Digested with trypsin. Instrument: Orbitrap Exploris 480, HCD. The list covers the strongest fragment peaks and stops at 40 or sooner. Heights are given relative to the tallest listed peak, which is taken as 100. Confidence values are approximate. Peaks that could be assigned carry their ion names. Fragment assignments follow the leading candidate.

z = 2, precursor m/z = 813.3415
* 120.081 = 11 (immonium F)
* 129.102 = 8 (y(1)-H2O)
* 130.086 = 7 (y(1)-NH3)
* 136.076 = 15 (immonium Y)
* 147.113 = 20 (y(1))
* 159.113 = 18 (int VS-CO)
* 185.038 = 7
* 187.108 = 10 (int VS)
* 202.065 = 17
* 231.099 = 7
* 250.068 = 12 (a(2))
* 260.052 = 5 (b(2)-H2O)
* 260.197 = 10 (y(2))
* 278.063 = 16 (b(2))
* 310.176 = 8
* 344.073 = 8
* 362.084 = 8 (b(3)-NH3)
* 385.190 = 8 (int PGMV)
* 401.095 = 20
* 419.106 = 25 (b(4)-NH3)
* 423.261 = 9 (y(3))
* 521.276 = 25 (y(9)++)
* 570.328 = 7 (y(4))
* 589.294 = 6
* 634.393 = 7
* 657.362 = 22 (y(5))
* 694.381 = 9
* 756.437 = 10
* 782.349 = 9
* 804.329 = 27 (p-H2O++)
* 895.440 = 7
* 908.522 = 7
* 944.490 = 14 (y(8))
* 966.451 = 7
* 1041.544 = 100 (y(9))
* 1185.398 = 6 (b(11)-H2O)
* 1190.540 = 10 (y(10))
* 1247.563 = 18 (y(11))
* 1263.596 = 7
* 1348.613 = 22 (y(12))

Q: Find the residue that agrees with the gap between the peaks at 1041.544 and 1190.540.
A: That is a gap of 148.996, so it matches cysteine (C) with methylthio (MMTS) blocking (residue mass 148.997).

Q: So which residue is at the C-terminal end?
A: K = lysine.

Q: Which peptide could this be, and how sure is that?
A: {"QC(+45.99)TGC(+45.99)PGMVSFYIK": 0.99}

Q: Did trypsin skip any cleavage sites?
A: None were missed.